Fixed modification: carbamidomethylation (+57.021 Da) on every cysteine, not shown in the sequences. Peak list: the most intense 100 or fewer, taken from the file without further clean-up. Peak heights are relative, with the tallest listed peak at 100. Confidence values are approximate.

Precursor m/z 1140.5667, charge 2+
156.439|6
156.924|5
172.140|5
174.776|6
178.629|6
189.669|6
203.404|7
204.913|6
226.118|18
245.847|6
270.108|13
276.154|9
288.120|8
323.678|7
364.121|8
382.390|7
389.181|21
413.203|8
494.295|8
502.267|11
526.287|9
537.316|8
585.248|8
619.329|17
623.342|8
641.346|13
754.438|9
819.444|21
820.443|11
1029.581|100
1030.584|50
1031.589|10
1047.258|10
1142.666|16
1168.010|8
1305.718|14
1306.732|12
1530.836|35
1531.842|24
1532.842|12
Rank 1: GTEVSEM(ox)PQYIPISLTEIEK [strong, 90%]
Modifications: oxidation on M7; Molecular formula: C100H162N22O36S; Monoisotopic mass: 2279.1243 Da; Explained intensity: 75%; Protein's organism: Flavobacterium johnsoniae; Order not fixed by the main ion series: G1-E3, V4-M7, P8-Q9, P12-I13, S14-L15, T16-I18, E19-K20
Peak assignments: 276.154 is y2, 619.329 is y5, 819.444 is y7, 1029.581 is y9, 1142.666 is y10, 1305.718 is y11, 1530.836 is y13, 288.120 is b3, 270.108 is b3-H2O, 585.248 is b6-H2O, 226.118 is internal PQ, 389.181 is internal PQY, 502.267 is internal PQYI, 641.346 is internal PISLTE, 820.443 is y7 M+1, 1030.584 is y9 M+1, 1031.589 is y9 M+2, 1306.732 is y11 M+1, 1531.842 is y13 M+1, 1532.842 is y13 M+2

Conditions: The sample derives from Flavobacterium johnsoniae UW101. Sample details: strain: UW101; extract: SDS-PAGE gel bands, trypsin digest. Proteins were digested with trypsin. Instrument used: Orbitrap Fusion Lumos.